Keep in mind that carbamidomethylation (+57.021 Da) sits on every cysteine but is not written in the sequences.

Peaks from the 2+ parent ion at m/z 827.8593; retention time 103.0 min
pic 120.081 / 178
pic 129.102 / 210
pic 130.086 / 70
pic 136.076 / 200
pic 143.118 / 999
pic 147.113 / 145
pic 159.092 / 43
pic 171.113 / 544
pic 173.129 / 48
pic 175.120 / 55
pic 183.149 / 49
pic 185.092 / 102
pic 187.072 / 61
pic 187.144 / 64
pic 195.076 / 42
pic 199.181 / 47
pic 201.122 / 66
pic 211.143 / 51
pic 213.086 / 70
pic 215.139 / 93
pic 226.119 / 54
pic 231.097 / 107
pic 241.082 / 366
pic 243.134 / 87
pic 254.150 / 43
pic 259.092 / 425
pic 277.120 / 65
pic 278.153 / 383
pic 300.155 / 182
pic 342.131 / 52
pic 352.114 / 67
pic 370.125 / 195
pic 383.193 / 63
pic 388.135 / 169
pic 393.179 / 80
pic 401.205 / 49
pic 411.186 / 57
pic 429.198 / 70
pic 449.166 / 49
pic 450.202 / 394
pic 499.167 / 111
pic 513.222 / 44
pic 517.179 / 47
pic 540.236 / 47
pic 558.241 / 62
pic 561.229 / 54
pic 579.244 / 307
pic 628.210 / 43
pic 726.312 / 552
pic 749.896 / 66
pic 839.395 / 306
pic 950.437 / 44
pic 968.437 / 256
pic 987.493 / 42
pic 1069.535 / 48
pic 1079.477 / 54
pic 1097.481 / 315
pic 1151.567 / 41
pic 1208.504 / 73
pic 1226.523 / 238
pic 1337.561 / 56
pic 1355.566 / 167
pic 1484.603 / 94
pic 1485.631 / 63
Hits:
1) GLEEEEELFEGDMK [0.50]
2) GIEEEEELFEGDMK [0.50]
The I/L forms fit the peaks equally well.
Measured neutral mass: 1653.704 Da
Assigned peaks (best match): 120.081 -> imm F | 129.102 -> y1-H2O | 130.086 -> y1-NH3 | 143.118 -> a2 | 147.113 -> y1 | 171.113 -> b2 | 187.072 -> int. EG | 215.139 -> int. LE-CO | 231.097 -> int. EE-CO | 241.082 -> int. EE-H2O | 243.134 -> int. LE | 259.092 -> int. EE | 277.120 -> int. FE | 278.153 -> y2 | 300.155 -> b3 | 370.125 -> int. EEE-H2O | 388.135 -> int. EEE | 393.179 -> y3 | 401.205 -> a4 | 411.186 -> b4-H2O | 429.198 -> b4 | 449.166 -> int. FEGD | 450.202 -> y4 | 517.179 -> int. EEEE | 558.241 -> b5 | 561.229 -> y5-H2O | 579.244 -> y5 | 726.312 -> y6 | 839.395 -> y7 | 968.437 -> y8 | 1079.477 -> y9-H2O | 1097.481 -> y9 | 1208.504 -> y10-H2O | 1226.523 -> y10 | 1337.561 -> y11-H2O | 1355.566 -> y11 | 1484.603 -> y12

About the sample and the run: Sample: Nematostella vectensis. Protein cleavage by trypsin. The measurements used Q Exactive as the mass spectrometer and HCD for fragmentation.